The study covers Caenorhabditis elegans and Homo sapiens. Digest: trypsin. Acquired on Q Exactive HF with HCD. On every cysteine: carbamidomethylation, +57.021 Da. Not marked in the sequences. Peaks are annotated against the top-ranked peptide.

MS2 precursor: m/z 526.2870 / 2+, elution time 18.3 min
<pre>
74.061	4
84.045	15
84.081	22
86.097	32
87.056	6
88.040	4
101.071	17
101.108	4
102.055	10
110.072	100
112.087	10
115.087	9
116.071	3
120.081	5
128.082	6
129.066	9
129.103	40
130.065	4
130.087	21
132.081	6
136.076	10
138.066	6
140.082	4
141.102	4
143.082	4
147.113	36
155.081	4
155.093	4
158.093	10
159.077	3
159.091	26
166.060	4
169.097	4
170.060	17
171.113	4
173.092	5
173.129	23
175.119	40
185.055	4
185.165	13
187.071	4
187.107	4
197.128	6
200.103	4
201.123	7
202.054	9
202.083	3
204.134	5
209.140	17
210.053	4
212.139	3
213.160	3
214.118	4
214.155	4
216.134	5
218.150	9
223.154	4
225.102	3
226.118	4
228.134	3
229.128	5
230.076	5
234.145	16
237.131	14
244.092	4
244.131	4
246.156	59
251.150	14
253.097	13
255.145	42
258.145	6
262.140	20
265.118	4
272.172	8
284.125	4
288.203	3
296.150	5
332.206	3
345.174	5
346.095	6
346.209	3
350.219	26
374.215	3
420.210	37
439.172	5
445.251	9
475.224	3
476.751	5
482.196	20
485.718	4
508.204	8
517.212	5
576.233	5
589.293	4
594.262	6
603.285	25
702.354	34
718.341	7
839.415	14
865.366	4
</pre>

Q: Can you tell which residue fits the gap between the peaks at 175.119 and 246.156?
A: Subtraction gives 71.037, which matches the residue mass of alanine (A) (71.037).

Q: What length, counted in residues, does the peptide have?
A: A total of 9 residues.

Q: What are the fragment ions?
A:
175.119	y1
246.156	y2
475.224	y4
603.285	y5
702.354	y6
839.415	y7
420.210	y7^2
476.751	y8^2
213.160	b2
350.219	b3
158.093	y1-17
229.128	y2-17
332.206	b3-18
185.165	a2
84.045	imm(Q-17)
86.097	imm(L/I)
87.056	imm(N)
88.040	imm(D)
101.071	imm(Q)
110.072	imm(H)
112.087	imm(R-17)

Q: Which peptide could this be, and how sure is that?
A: VLHVQNDAR
Confidence: 0.99

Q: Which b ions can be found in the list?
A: b2 and b3.

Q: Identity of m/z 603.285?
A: Identity of m/z 603.285: y5 - the last 5 residues (QNDAR), charge 1+.

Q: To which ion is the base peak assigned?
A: The ion observed at m/z 110.072 is imm(H). It represents the immonium ion of histidine.

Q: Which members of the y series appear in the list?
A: y1, y2, y4, y5, y6, y7 and y8.